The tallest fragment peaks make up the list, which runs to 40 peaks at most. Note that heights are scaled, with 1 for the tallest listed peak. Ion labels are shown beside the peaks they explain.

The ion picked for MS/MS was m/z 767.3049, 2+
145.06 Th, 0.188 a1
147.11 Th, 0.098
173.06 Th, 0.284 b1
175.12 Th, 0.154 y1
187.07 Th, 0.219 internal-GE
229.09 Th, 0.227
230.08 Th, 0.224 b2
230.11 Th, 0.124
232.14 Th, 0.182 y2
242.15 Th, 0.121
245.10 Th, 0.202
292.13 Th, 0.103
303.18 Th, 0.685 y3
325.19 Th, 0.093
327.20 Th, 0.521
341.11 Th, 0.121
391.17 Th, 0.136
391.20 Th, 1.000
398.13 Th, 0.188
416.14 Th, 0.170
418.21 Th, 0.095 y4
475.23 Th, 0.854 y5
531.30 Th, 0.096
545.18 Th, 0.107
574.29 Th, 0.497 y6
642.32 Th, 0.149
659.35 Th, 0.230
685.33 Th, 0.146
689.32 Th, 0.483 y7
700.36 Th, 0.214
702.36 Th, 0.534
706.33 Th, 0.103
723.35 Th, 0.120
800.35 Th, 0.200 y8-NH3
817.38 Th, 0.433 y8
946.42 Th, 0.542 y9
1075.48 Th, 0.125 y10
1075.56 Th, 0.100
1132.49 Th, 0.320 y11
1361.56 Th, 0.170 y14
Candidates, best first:
1) (+43.01)-EGGDGEEQDVGDAGR (almost certain)
Modified residues: carbamylation on the N-terminus | Molecular formula: C57H88N20O30 | Monoisotopic mass: 1532.5975 Da | Species: Homo sapiens | Observed mass: 1532.595 Da

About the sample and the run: Taxonomy: Homo sapiens. Conditions of this sample: clinical group: histologically normal; time: adult; material: monocytes; extract: basic reversed-phase peptide fractionation; method: basic reversed-phase fractionation, LTQ Orbitrap Elite; fraction: 19. Digestion was done with trypsin. Fragmentation was done with HCD.